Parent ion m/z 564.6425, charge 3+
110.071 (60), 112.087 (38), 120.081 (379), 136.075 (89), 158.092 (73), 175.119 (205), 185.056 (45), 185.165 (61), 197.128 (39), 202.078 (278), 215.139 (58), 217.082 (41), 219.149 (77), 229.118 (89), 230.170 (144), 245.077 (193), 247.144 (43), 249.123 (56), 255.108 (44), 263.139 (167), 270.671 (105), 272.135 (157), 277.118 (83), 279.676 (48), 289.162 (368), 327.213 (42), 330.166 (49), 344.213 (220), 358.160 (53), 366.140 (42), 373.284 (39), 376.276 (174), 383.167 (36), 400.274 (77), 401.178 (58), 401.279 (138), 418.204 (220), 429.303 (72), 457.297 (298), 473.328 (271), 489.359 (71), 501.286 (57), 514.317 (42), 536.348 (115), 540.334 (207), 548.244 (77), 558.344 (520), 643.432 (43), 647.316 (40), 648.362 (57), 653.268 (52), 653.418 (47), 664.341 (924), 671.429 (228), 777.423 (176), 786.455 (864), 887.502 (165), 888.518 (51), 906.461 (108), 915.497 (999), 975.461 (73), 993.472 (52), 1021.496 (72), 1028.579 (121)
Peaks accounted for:
- y1 +R, 175.119
- y2 +N, 289.162
- y3 +E, 418.204
- y5 +VF, 664.341
- y6 +I, 777.423
- y7 +E, 906.461
- y8 +D, 1021.496
- b1 +(tmt)-N, 344.213
- b2 +L, 457.297
- b3 +T, 558.344
- b4 +L, 671.429
- b5 +D, 786.455
- b6 +E, 915.497
- b7 +I, 1028.579
- y1-NH3, 158.092
- y2-NH3, 272.135
- y3-NH3, 401.178
- y4-NH3, 548.244
- y5-NH3, 647.316
- b3-H2O, 540.334
- b4-H2O, 653.418
- a2, 429.303
- a4, 643.432
- a6, 887.502
- int(LT-H2O), 197.128
- int(LT), 215.139
- int(DE-CO), 217.082
- int(VF-CO), 219.149
- int(LD), 229.118
- int(DE), 245.077
- int(VF), 247.144
- int(FE-CO), 249.123
- int(FE), 277.118
- int(TLD), 330.166
- int(LDE), 358.160
- imm R-NH3, 112.087
- imm F, 120.081
- whole tag, 230.170
Peptide candidates:
* (tmt)-NLTLDEIVFENR	99%
Molecular formula: C72[13C]4H123N18[15N]O24; Mass error: -2.1 ppm; Measured neutral mass: 1690.906 Da; Cleavage: one end was not made by the enzyme

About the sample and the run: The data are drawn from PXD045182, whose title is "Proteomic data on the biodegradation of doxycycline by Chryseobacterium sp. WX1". Organism of origin: Chryseobacterium sp. P567. Sample details: strain: WX1; material: cells; time: 24 h; medium: doxycycline degradation medium. Cleavage enzyme: trypsin. Spectra were recorded on Orbitrap Exploris 480 using HCD fragmentation.